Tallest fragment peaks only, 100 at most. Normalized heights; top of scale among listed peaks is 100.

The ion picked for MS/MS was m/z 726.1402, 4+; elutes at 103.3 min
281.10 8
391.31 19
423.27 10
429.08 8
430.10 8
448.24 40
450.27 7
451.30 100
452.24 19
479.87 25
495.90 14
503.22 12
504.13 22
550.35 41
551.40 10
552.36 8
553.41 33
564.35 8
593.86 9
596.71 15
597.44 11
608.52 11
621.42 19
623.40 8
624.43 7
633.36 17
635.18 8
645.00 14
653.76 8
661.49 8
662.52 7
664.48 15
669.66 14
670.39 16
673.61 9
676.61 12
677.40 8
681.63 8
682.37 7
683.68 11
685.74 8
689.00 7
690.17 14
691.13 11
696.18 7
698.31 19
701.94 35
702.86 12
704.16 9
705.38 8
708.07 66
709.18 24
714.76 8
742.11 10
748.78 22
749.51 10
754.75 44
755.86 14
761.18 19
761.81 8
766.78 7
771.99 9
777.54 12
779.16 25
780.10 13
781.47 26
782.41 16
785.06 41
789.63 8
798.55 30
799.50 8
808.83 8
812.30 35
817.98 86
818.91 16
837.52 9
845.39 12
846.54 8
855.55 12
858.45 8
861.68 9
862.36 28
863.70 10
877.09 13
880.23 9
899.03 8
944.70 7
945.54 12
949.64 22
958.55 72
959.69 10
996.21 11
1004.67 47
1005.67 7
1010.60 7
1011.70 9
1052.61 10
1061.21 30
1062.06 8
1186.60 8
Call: (+304.21)-ELLNALFSNPM(+15.99)DDNLIC(+57.02)AVK(+304.21)
Est. probability: 0.99
Modifications: a TMTpro tag on the N-terminus, oxidation on M11, carbamidomethylation on C17 and a TMTpro tag on K20; Mass error: +1.5 ppm; Matched intensity: 31%; Bonds covered: 10 of 19; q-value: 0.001; Protein: Polyadenylate-binding protein-interacting protein 1 (PAIP1, Q9H074); Species: Homo sapiens
Peak identities:
448.24,y5++
451.30,y1
452.24,y1 13C
550.35,y2
551.40,y2 13C
553.41,b7++
621.42,y3
781.47,y4
782.41,y4 13C
798.55,y11++
845.39,b5
846.54,b5 13C
855.55,y12++
899.03,y13++
958.55,b6
959.69,b6 13C
1004.67,b15++
1061.21,b16++

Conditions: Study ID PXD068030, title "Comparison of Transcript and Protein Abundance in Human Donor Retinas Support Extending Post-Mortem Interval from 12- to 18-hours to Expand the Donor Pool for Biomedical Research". The sample under study is from Homo sapiens. The sample: material: retina (macular punch inferior to fovea); mixed in multiplex: post-mortem interval 12 h and 18 h, 7 donors; fraction: high pH fraction 34% acetonitrile. The peptides result from digestion with trypsin. The measurements used Orbitrap Eclipse as the mass spectrometer and CID for fragmentation. MS2 resolution: low (0.5 m/z tolerance).